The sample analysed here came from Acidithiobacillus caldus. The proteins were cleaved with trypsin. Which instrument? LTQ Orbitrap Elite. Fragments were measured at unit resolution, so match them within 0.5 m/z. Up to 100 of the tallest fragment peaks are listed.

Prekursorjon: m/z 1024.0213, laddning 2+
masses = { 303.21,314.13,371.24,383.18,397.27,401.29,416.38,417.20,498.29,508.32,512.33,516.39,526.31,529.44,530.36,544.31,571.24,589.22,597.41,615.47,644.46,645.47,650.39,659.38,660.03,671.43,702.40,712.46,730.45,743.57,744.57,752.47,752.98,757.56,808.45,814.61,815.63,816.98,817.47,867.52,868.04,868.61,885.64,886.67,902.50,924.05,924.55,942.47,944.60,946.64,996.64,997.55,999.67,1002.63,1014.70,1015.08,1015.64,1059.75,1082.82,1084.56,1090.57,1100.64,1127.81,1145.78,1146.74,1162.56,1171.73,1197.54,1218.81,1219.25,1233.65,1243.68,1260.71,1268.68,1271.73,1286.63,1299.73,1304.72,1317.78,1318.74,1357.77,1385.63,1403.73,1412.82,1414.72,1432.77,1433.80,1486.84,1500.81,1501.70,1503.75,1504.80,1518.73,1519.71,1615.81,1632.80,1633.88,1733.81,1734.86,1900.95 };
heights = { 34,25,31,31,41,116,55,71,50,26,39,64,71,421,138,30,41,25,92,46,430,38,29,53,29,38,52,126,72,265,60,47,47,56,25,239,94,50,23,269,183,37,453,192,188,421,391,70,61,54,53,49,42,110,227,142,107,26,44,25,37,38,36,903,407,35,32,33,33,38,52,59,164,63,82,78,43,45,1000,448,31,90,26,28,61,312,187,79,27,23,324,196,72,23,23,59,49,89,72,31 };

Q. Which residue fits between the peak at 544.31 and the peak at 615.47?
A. The spacing of 71.16 matches alanine (A), whose residue mass is 71.04.

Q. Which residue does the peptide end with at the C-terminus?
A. Lysine, symbol K.

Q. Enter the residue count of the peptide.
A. Residues: 19.

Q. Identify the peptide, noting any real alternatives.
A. TVLTEADGDMEAAVDLLRK
Estimated confidence: confident, 99%

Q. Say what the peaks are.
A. 303.21 is y2, 416.38 is y3, 529.44 is y4, 644.46 is y5, 743.57 is y6, 814.61 is y7, 885.64 is y8, 1014.70 is y9, 1145.78 is y10, 1260.71 is y11, 1317.78 is y12, 659.38 is y12^2, 1432.77 is y13, 1503.75 is y14, 752.47 is y14^2, 1632.80 is y15, 816.98 is y15^2, 1733.81 is y16, 867.52 is y16^2, 924.05 is y17^2, 544.31 is b5, 615.47 is b6, 730.45 is b7, 902.50 is b9, 1162.56 is b11, 1233.65 is b12, 1304.72 is b13, 1403.73 is b14, 1518.73 is b15, 1900.95 is b18, 996.64 is y9-18, 1127.81 is y10-18, 1243.68 is y11-17, 1299.73 is y12-18, 1414.72 is y13-18, 1486.84 is y14-17, 1615.81 is y15-17, 397.27 is b4-18, 526.31 is b5-18, 597.41 is b6-18, 712.46 is b7-18, 1286.63 is b13-18, 1385.63 is b14-18, 1500.81 is b15-18, 516.39 is a5, 702.40 is a7, 1015.08 is prec-18^2, 530.36 is y4+i, 645.47 is y5+i, 744.57 is y6+i, 815.63 is y7+i, 886.67 is y8+i, 1146.74 is y10+i, 1318.74 is y12+i, 1433.80 is y13+i, 1501.70 is b15-18+i, 1504.80 is y14+i, 1519.71 is b15+i, 1633.88 is y15+i, 1734.86 is y16+i

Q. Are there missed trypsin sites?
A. The number of missed sites is 1: after R18.

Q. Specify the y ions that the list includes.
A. y2, y3, y4, y5, y6, y7, y8, y9, y10, y11, y12, y13, y14, y15, y16 and y17.